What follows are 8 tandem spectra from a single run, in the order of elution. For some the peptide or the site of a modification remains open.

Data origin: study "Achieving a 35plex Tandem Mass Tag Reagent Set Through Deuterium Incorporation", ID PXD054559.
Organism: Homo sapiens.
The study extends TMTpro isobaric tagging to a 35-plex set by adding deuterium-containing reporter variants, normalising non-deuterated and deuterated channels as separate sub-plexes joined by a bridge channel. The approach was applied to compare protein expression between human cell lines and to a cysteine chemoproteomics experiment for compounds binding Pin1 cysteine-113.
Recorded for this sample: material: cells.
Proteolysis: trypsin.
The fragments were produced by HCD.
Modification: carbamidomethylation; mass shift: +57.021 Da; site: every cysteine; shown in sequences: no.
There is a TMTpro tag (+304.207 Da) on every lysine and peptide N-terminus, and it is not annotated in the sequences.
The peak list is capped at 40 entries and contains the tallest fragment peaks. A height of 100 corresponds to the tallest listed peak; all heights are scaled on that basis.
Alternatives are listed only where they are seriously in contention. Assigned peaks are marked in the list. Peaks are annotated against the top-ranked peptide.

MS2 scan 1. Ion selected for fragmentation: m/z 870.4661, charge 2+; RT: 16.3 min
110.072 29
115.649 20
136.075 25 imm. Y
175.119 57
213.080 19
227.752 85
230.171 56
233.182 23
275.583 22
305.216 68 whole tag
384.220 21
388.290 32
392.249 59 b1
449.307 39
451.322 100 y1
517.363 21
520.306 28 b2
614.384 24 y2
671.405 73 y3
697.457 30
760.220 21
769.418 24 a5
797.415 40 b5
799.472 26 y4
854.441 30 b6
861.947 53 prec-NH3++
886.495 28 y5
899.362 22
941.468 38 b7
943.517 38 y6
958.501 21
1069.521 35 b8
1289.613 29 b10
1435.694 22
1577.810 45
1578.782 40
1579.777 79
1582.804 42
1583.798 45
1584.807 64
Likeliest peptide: SQGGYGSQGYK
Confidence in the match: 0.99
Chemical formula: C64[13C]14H120N16[15N]4O24
Precursor mass error: +2.4 ppm
Share of listed intensity explained: 46%

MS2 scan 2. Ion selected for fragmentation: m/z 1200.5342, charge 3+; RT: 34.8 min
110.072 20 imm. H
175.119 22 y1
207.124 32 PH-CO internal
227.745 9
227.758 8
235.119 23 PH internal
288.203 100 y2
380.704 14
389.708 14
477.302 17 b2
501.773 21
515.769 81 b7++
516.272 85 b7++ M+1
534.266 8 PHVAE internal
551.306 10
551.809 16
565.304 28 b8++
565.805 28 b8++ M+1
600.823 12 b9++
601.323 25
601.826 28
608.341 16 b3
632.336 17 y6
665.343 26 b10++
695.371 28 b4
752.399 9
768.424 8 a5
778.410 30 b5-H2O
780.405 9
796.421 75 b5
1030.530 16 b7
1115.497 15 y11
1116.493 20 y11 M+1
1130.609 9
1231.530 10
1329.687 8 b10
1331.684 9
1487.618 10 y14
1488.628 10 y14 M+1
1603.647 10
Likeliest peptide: TAMSTPHVAEPAENEQDEQDEN(-nh3)GAEASADLR
Confidence in the match: 0.35
Other possibilities: anything else (0.65)

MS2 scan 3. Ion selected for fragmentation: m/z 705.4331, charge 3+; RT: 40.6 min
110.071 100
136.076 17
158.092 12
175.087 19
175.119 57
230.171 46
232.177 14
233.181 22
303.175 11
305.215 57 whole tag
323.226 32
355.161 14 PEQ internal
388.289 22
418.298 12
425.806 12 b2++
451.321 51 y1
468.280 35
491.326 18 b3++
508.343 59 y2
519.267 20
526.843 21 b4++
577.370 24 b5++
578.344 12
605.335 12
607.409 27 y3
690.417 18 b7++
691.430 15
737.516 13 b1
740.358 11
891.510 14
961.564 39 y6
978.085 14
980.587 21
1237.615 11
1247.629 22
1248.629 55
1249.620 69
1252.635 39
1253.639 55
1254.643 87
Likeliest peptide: KIMATPEQVGK
Confidence in the match: 0.99
Chemical formula: C76[13C]21H167N17[15N]6O25S
Precursor mass error: +1.1 ppm
Share of listed intensity explained: 29%

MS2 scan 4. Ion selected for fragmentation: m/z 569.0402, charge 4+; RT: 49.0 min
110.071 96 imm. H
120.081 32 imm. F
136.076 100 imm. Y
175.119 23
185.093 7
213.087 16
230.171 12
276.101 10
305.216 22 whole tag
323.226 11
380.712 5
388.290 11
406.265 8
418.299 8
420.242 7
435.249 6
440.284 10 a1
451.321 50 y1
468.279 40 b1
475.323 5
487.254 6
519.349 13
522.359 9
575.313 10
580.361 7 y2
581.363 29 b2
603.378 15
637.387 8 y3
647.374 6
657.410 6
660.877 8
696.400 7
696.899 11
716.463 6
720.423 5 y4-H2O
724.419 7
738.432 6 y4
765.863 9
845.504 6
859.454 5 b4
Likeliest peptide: YIYDSAFHPDTGEK with a sodium ion in place of a proton (+21.982 Da); the site is not settled
Confidence in the match: 0.90

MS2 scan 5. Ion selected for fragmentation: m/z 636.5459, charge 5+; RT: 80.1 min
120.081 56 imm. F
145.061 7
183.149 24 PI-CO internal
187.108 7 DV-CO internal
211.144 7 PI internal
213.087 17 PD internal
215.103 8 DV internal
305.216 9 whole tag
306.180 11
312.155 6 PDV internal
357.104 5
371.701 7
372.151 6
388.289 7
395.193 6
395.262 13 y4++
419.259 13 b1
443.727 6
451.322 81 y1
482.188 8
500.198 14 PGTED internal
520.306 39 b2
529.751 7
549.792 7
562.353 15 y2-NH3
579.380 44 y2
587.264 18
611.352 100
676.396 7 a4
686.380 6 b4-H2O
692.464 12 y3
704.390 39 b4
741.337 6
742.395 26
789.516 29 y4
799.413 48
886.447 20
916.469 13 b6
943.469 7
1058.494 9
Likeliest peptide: NTPSPDVTLGTNPGTEDIQFPIQK selected as M+1
Confidence in the match: 0.85
Other possibilities: anything else (0.15)
Chemical formula: C128[13C]14H227N31[15N]4O46
Share of listed intensity explained: 60%

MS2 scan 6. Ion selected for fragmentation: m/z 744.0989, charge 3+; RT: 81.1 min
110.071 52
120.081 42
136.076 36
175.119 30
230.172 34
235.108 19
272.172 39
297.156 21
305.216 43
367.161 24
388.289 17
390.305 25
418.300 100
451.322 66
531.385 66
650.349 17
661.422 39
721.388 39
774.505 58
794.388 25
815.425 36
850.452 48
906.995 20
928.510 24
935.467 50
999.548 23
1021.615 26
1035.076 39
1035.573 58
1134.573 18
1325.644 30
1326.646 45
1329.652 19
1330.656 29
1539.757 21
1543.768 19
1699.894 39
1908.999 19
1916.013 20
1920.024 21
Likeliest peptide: unidentified

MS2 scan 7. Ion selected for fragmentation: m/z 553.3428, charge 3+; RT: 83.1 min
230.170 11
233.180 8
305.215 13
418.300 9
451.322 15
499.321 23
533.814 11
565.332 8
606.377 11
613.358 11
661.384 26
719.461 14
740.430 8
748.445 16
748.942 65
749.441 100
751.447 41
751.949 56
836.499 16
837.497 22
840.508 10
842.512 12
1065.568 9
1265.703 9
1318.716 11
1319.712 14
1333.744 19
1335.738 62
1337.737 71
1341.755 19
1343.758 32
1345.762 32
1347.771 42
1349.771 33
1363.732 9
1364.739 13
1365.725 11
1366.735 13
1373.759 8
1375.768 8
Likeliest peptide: no peptide assigned

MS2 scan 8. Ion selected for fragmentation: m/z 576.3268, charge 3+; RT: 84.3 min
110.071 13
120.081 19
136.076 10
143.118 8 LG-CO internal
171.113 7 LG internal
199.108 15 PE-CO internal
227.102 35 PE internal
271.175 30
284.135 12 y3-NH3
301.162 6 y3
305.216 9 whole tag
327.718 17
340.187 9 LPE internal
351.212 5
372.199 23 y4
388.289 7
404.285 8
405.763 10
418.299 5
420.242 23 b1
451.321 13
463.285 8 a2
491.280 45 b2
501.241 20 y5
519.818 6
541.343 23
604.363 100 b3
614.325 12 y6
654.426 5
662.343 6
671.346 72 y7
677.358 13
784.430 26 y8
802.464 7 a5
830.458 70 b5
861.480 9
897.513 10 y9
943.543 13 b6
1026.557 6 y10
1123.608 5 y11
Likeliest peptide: DALPELLGLEAGS(-h2o)R
Confidence in the match: 0.85
Other possibilities: anything else (0.15)
Chemical formula: C70[13C]7H128N18[15N]2O24
Precursor mass error: -0.0 ppm
Share of listed intensity explained: 73%